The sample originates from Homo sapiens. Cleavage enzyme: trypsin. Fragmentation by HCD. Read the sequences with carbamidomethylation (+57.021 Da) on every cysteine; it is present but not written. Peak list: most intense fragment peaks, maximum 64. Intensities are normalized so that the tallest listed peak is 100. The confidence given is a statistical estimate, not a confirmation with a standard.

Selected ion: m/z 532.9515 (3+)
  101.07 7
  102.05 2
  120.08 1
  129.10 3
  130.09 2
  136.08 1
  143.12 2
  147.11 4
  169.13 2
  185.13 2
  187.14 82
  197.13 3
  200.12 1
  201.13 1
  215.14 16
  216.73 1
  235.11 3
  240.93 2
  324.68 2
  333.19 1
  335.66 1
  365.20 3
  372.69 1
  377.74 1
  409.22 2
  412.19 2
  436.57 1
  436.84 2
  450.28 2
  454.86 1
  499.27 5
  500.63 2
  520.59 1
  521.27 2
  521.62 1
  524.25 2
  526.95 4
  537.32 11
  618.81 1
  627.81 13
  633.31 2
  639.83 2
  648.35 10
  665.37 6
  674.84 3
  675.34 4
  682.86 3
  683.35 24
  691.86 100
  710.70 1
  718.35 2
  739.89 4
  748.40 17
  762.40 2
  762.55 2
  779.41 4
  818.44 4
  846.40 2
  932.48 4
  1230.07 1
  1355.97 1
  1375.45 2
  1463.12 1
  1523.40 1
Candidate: TLSTRSTANQSFRK (prob. 0.99)
Monoisotopic mass: 1595.8380 Da | Error: -3.3 ppm | Explained intensity: 83% | Bonds covered: 8 of 13 | Precursor neutral mass: 1595.833 Da | Order not fixed by the main ion series: T4-A8, F12-R13
Peak identities: imm. Q (101.07), imm. F (120.08), y1-H2O (129.10), y1-NH3 (130.09), y1 (147.11), a2 (187.14), b2-H2O (197.13), int(LS) (201.13), b2 (215.14), int(SF) (235.11), y5-NH3++ (324.68), y5++ (333.19), b7-H2O++ (365.20), y3 (450.28), y13+++ (499.27), parent-H2O+++ (526.95), y4 (537.32), y11-NH3++ (639.83), y11++ (648.35), y5 (665.37), y12-H2O++ (682.86), y12-NH3++ (683.35), y12++ (691.86), y13-NH3++ (739.89), y13++ (748.40), y6-NH3 (762.40), y6 (779.41), b8 (818.44), b9 (932.48)